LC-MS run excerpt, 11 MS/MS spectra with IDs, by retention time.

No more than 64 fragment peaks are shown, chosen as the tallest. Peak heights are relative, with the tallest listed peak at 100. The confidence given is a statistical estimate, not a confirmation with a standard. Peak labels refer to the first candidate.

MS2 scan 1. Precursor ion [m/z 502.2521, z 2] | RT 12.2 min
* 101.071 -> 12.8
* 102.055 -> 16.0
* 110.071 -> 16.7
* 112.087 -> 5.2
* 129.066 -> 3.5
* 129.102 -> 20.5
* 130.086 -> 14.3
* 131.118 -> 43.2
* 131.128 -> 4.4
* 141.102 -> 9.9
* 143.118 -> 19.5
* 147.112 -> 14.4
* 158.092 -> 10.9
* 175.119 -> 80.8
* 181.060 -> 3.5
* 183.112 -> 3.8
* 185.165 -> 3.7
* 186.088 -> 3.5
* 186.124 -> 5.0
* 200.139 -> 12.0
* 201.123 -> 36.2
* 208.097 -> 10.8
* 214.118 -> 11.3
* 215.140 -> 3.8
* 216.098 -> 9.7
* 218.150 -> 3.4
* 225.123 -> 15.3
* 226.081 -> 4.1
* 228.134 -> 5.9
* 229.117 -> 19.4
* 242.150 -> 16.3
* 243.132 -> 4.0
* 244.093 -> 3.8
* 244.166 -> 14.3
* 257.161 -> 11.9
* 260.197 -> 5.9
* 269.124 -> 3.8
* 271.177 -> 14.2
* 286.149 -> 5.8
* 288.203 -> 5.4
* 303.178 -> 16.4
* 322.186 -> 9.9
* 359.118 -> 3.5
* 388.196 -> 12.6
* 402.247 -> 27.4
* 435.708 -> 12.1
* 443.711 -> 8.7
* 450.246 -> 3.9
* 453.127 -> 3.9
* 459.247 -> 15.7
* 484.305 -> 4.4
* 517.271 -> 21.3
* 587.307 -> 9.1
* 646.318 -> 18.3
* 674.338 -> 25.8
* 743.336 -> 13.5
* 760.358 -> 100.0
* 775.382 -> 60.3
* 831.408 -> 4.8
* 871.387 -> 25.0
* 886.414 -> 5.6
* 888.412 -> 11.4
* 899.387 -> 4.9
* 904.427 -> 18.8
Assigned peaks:
Imm-Q 101.071
Imm-E 102.055
Imm-H 110.071
Imm-R-NH3 112.087
y1-NH3 158.092
y1 175.119
a2 201.123
b2 229.117
y2 322.186
y6^2 388.196
y7-H2O^2 443.711
y3 459.247
y4 587.307
y5 674.338
y6 775.382
y7-H2O 886.414
y7 904.427
Ranking:
- VETSQHFR [0.99]
Precursor error: +1.3 ppm
Backbone bonds with an ion: 7 of 7
Species: Mus musculus

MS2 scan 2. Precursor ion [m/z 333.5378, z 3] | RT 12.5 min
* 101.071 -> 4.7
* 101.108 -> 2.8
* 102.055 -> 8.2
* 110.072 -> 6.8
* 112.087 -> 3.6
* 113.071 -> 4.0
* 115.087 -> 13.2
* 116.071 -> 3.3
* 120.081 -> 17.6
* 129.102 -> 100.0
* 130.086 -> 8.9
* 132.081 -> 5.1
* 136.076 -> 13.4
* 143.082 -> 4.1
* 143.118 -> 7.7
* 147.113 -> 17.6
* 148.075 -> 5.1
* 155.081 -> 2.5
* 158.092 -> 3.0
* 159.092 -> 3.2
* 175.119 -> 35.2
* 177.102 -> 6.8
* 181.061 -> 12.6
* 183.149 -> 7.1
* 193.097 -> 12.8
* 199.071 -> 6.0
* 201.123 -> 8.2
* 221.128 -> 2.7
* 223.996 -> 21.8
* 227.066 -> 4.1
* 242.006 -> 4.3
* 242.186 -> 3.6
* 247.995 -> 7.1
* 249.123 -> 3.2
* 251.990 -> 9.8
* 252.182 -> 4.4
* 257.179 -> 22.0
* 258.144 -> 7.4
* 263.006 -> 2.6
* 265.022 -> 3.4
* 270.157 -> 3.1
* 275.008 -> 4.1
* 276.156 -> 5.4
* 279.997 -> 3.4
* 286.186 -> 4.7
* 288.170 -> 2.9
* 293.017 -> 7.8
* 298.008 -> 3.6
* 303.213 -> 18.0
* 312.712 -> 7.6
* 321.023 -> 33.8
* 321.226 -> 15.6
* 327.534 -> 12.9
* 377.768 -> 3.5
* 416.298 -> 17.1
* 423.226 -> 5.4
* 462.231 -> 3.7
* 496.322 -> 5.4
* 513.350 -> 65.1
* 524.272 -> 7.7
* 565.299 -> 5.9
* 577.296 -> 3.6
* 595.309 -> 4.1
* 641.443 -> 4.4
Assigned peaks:
Imm-K 101.108
a1 102.055
Imm-R-NH3 112.087
y1-NH3 158.092
y1 175.119
b2-H2O 227.066
y6^3 252.182
y4^2 257.179
y2-NH3 286.186
y2 303.213
y5-NH3^2 312.712
y5^2 321.226
parent-H2O^3 327.534
y6^2 377.768
y3 416.298
y4-NH3 496.322
y4 513.350
b5-H2O 565.299
y5 641.443
Ranking:
- EDIKPLKR [0.99]
Precursor error: -0.5 ppm
Backbone bonds with an ion: 6 of 7
Species: Mus musculus

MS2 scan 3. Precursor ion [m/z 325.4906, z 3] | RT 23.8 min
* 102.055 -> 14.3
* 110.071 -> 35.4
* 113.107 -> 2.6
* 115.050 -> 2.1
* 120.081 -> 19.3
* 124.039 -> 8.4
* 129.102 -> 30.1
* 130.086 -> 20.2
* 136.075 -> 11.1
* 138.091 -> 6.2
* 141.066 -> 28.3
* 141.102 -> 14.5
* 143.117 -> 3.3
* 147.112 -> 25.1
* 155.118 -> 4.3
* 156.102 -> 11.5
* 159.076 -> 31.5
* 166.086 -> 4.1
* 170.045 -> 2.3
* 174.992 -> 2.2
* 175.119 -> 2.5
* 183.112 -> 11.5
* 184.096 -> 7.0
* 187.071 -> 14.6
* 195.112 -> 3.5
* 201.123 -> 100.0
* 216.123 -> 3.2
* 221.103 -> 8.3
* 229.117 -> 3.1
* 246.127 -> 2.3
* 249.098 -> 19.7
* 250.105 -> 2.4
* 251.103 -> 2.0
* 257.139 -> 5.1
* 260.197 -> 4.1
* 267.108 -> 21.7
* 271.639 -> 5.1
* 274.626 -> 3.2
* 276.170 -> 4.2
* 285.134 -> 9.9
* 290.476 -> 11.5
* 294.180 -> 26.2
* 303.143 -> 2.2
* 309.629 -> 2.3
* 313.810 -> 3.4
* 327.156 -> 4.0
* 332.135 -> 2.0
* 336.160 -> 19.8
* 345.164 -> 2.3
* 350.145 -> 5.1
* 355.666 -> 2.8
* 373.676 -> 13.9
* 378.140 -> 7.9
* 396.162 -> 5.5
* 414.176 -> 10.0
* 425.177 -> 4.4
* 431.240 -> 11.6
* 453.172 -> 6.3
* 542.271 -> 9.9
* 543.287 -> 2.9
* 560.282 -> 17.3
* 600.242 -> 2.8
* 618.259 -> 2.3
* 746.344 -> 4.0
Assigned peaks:
Imm-E 102.055
Imm-H 110.071
Imm-F 120.081
y1-H2O 129.102
y1-NH3 130.086
y1 147.112
internal GE-CO 159.076
internal GE 187.071
a2 201.123
y3^2 216.123
b2 229.117
internal EH-H2O 249.098
internal HF-CO 257.139
internal EH 267.108
y4-H2O^2 271.639
y2-H2O 276.170
internal HF 285.134
y2 294.180
y5-H2O^2 336.160
y5^2 345.164
y6^2 373.676
internal EHF 414.176
y3 431.240
internal GEEH 453.172
y4-H2O 542.271
y4 560.282
y6 746.344
Ranking:
- DLGEEHFK [0.99]
Precursor error: -0.6 ppm
Backbone bonds with an ion: 6 of 7
Species: Bos taurus

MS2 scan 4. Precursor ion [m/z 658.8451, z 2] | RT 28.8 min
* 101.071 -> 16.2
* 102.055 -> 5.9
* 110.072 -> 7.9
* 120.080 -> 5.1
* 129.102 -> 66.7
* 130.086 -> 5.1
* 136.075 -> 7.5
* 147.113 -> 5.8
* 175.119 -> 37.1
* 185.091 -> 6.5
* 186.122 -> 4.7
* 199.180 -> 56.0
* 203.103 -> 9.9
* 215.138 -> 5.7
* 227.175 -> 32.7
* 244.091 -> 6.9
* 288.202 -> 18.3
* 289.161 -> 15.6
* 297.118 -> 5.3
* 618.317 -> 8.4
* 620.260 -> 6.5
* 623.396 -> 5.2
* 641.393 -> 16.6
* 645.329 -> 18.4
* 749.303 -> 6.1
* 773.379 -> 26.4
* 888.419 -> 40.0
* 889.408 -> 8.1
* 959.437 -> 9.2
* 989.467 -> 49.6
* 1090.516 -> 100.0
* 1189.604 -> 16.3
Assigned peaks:
Imm-Q 101.071
Imm-E 102.055
y1 175.119
internal TT-H2O 185.091
a2 199.180
internal TT 203.103
internal LT 215.138
b2 227.175
internal DQ 244.091
y2 288.202
y5 645.329
y6 773.379
y7 888.419
y8 989.467
y9 1090.516
Ranking:
- LLTTDQNNEIR [0.99]
Precursor error: +1.9 ppm
Backbone bonds with an ion: 7 of 10
Species: Mus musculus

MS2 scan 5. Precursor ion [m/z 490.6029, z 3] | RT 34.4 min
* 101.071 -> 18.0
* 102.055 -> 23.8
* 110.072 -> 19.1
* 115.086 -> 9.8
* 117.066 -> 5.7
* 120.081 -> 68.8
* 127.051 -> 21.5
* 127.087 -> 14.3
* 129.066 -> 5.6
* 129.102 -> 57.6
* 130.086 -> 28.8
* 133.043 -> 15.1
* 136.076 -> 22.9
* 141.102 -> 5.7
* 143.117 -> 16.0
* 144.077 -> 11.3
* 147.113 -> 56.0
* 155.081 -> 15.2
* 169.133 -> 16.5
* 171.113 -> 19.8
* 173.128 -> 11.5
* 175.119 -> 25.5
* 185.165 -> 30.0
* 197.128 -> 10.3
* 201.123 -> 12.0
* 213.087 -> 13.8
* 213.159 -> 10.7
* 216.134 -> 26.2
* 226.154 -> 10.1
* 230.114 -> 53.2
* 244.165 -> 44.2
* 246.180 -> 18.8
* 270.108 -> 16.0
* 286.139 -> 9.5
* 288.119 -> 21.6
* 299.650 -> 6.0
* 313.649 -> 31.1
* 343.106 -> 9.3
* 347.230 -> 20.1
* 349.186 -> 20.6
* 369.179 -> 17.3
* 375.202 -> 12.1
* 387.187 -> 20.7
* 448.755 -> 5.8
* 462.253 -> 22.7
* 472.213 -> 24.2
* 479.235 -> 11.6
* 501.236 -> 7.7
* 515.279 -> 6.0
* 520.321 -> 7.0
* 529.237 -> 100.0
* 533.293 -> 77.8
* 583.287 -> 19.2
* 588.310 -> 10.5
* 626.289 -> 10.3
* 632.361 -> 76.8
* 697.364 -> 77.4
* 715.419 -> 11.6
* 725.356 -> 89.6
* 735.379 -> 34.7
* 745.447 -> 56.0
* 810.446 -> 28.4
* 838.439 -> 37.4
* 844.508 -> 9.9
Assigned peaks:
Imm-E 102.055
internal GP-CO 127.087
y1-H2O 129.102
y1-NH3 130.086
internal VA-CO 143.117
y1 147.113
internal GP 155.081
internal PV-CO 169.133
internal VA 171.113
internal TV-CO 173.128
internal VL-CO 185.165
internal PV 197.128
internal TV 201.123
internal VL 213.159
y2 246.180
internal ADT-H2O 270.108
internal VAD 286.139
internal ADT 288.119
b6^2 313.649
y3 347.230
internal VADT 387.187
y4 462.253
b4 472.213
y5-H2O 515.279
b5 529.237
y5 533.293
b6 626.289
y6 632.361
a7 697.364
b7 725.356
y7 745.447
a8 810.446
b8 838.439
y8 844.508
Ranking:
- GREEGPVLVADTVK [0.99]
Precursor error: -1.1 ppm
Backbone bonds with an ion: 10 of 13
Species: Mus musculus

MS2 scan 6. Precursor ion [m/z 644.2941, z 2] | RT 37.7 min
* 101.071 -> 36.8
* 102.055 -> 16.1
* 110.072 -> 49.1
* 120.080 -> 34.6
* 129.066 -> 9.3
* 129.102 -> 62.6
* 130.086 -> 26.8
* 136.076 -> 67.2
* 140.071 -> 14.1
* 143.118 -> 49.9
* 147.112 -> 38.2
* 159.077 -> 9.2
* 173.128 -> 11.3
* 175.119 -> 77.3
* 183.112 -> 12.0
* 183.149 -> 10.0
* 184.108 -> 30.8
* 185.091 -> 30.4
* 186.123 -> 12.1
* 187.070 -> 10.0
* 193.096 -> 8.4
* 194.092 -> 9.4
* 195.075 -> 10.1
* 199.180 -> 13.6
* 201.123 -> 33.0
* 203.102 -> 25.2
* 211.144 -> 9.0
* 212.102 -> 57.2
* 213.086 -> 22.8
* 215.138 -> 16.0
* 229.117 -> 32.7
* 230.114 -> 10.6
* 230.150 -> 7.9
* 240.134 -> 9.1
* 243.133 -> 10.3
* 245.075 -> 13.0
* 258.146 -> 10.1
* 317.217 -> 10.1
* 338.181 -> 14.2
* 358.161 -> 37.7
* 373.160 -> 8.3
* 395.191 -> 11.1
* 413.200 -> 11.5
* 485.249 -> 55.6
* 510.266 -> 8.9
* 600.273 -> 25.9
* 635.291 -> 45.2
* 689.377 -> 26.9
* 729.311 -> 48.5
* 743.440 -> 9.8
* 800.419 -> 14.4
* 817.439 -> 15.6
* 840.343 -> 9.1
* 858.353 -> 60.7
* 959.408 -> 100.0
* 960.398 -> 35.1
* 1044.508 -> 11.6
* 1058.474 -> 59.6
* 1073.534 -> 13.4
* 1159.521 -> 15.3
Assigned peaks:
a1 101.071
Imm-E 102.055
Imm-F 120.080
Imm-Y 136.076
internal TV-CO 173.128
y1 175.119
internal TV-H2O 183.112
internal TV 201.123
b2-H2O 212.102
b2-NH3 213.086
b2 230.114
internal ED 245.075
y2 338.181
b4-NH3 413.200
y3 485.249
y4 600.273
parent-H2O^2 635.291
y5 729.311
y6-H2O 840.343
y6 858.353
y7 959.408
y8 1058.474
y9 1159.521
Ranking:
- QTVTEEDFYR [0.99]
Precursor error: -3.3 ppm
Backbone bonds with an ion: 9 of 9
Species: Mus musculus

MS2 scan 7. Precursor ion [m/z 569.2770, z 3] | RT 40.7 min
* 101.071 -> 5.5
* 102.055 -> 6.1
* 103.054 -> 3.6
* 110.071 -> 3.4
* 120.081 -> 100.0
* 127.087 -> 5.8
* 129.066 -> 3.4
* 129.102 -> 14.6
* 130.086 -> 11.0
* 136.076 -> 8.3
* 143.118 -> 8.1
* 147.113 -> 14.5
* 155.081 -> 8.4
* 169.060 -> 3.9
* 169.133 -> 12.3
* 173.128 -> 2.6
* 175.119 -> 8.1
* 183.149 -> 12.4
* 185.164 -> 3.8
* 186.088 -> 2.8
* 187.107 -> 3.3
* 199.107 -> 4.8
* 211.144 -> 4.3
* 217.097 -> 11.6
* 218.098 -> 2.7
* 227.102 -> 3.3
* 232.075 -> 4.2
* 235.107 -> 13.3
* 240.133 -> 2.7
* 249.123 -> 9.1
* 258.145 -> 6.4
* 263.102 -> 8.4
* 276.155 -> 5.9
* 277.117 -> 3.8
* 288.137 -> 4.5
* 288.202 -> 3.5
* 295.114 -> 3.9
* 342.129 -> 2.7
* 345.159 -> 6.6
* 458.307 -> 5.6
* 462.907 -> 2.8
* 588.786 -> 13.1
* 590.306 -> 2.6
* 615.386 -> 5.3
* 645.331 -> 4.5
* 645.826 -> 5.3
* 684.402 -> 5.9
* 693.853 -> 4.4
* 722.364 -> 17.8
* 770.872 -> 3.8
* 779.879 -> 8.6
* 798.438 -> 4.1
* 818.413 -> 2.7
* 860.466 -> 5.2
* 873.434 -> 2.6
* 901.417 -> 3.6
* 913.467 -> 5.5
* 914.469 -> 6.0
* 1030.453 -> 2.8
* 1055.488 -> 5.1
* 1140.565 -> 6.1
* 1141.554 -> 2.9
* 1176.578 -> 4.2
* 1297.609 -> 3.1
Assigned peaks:
Imm-E 102.055
Imm-F 120.081
internal GP-CO 127.087
y1-H2O 129.102
y1-NH3 130.086
y1 147.113
internal GP 155.081
internal PI-CO 183.149
internal PI 211.144
a2 235.107
y2-H2O 258.145
b2 263.102
y2 276.155
y12^3 462.907
y10^2 588.786
y11^2 645.331
y12^2 693.853
y13^2 722.364
y14-H2O^2 770.872
y14^2 779.879
y7 818.413
Ranking:
- FDGPISDRPMSNLEK [0.99]
Precursor error: -2.9 ppm
Backbone bonds with an ion: 8 of 14
Species: Mus musculus

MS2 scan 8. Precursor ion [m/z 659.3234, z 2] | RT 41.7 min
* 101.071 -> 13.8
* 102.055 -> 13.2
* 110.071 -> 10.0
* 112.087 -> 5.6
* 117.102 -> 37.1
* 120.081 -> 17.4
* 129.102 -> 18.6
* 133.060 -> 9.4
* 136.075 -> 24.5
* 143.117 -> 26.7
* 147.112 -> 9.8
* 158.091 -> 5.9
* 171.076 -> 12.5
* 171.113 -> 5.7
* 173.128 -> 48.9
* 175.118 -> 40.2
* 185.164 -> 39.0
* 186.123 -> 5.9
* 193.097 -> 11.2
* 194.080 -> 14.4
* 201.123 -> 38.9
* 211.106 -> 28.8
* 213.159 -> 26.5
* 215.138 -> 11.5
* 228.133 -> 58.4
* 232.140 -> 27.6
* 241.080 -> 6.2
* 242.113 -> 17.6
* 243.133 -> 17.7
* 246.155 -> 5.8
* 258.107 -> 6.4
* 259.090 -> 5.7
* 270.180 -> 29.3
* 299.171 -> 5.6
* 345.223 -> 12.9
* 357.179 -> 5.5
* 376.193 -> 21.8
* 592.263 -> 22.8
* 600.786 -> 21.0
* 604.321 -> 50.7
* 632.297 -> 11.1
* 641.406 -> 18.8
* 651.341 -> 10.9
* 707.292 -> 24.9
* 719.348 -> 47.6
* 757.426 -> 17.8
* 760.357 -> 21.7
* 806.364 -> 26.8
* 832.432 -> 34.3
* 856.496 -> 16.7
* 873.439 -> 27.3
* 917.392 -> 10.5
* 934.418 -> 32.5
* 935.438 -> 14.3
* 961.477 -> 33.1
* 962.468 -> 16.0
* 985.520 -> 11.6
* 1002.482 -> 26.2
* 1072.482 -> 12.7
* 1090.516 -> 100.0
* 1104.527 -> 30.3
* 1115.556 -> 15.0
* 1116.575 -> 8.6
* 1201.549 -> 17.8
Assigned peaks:
Imm-Q 101.071
Imm-E 102.055
Imm-R-NH3 112.087
y1-NH3 158.091
y1 175.118
b2-NH3 211.106
b2 228.133
y2 232.140
y3 345.223
b3 357.179
y10-H2O^2 600.786
y5 604.321
y6 719.348
y7 832.432
y8 961.477
y9 1090.516
y10-NH3 1201.549
Ranking:
- VQEEIDC[+57.0215]VIGR [0.90]
Precursor error: -5.5 ppm
Backbone bonds with an ion: 8 of 10
Species: Mus musculus
Likely also present: VLGIQVDTDGSGR/2 at m/z 658.84, with b2 213.159, b3 270.180, y4 376.193, y6 592.263, y7 707.292, y8 806.364, y9 934.418, y11 1104.527

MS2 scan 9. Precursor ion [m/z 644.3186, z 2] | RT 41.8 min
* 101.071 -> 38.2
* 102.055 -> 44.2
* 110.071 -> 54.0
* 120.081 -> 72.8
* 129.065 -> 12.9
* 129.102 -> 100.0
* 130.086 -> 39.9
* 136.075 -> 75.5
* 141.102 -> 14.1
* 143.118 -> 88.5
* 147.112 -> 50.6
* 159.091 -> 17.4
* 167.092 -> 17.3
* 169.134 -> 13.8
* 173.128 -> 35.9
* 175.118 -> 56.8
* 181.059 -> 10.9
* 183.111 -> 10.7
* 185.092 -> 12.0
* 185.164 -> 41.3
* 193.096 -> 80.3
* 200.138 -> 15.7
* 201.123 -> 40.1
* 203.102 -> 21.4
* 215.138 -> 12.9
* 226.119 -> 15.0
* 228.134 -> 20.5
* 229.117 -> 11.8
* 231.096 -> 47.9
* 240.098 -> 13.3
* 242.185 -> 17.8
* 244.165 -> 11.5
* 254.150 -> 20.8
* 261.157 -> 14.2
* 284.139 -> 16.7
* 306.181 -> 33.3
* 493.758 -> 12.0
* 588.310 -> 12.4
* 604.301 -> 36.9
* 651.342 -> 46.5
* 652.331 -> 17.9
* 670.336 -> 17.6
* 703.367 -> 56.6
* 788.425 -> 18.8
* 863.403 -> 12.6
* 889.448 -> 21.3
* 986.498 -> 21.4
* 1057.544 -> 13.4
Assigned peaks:
Imm-E 102.055
Imm-W 159.091
y1 175.118
a2 203.102
b2 231.096
y8^2 493.758
y5 604.301
y6 703.367
y7 889.448
y8 986.498
y9 1057.544
Ranking:
- TEAPWVVESNR [0.99]
Precursor error: -2.2 ppm
Backbone bonds with an ion: 6 of 10
Species: Mus musculus

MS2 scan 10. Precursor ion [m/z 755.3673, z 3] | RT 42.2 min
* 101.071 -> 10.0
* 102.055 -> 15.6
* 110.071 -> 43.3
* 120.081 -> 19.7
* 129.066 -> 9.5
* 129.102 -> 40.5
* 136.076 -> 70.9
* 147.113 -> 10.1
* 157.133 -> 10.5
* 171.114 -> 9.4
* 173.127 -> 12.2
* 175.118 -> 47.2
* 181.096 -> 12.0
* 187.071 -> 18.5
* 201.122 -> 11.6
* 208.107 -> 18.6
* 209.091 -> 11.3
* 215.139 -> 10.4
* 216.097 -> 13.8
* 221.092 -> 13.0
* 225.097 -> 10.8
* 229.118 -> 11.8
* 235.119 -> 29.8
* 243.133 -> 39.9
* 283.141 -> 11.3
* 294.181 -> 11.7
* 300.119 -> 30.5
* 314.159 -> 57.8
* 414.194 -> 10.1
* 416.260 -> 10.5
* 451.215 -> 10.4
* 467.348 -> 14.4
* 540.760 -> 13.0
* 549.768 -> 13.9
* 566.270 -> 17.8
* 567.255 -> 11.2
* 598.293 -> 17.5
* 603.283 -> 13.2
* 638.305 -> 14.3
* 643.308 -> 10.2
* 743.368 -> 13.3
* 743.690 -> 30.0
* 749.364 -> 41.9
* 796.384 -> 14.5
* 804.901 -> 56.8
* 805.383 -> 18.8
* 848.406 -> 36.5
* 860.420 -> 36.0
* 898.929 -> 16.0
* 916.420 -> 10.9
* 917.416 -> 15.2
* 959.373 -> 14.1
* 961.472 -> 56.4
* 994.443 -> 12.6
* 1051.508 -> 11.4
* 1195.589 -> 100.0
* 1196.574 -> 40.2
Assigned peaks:
a1 101.071
Imm-E 102.055
Imm-H 110.071
internal AG 129.066
internal GL 171.114
y1 175.118
b2-H2O 208.107
b2-NH3 209.091
internal LE-CO 215.139
internal SQ 216.097
internal PH 235.119
internal LE 243.133
internal PSQT 414.194
y4 416.260
b4-NH3 451.215
y9-H2O^2 540.760
y9^2 549.768
y10^2 598.293
b12-H2O^2 643.308
parent-H2O^3 749.364
y14-NH3^2 796.384
y15^2 848.406
y7 860.420
y16^2 898.929
y8 961.472
b10-H2O 1051.508
y10 1195.589
Ranking:
- QPLETSPSQTPHTWEEAGLR [0.90]
Precursor error: -3.0 ppm
Backbone bonds with an ion: 8 of 19
Species: Mus musculus

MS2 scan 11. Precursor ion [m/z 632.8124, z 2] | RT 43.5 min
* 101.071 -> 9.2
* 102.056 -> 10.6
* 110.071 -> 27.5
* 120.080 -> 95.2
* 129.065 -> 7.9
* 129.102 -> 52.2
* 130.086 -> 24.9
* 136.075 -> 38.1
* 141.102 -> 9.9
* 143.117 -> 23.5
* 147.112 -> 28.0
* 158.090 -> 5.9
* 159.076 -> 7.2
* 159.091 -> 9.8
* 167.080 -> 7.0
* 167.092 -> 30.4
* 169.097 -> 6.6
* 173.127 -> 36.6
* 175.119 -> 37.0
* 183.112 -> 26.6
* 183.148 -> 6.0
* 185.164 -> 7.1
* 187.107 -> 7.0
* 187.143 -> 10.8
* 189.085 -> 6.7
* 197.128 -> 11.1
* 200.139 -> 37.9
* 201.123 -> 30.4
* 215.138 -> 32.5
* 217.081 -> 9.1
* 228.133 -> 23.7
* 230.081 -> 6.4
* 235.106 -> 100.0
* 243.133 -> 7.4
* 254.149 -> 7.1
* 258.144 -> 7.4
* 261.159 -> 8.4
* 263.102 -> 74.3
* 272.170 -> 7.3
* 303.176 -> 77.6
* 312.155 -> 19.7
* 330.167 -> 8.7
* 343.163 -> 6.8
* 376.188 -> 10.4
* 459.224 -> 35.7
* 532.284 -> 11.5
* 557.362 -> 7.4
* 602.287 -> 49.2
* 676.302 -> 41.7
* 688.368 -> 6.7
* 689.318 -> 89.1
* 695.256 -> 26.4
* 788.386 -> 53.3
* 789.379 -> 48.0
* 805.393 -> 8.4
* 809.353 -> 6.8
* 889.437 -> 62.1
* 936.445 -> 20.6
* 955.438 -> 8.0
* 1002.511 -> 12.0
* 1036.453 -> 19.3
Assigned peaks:
Imm-Q 101.071
Imm-F 120.080
y1-NH3 158.090
internal VS-H2O 169.097
internal TV-CO 173.127
y1 175.119
internal TV-H2O 183.112
internal VS 187.107
internal LT-CO 187.143
internal LT-H2O 197.128
internal TV 201.123
internal LT 215.138
a2 235.106
internal FL 261.159
b2 263.102
y2 303.176
b3 376.188
b4-H2O 459.224
y5 602.287
y6 689.318
y7 788.386
y8 889.437
y9 1002.511
Ranking:
- DFLTVSPSDQR [0.99]
Precursor error: +0.6 ppm
Backbone bonds with an ion: 7 of 10
Species: Mus musculus

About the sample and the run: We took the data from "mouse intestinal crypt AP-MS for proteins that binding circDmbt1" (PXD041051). The material is from Mus musculus. The sample: material: intestinal crypt protein extract; treatment: control RNA probe pull-down; extract: biotin RNA probe pull-down eluate. The protease here was trypsin. Spectra from Q Exactive, fragmentation method HCD.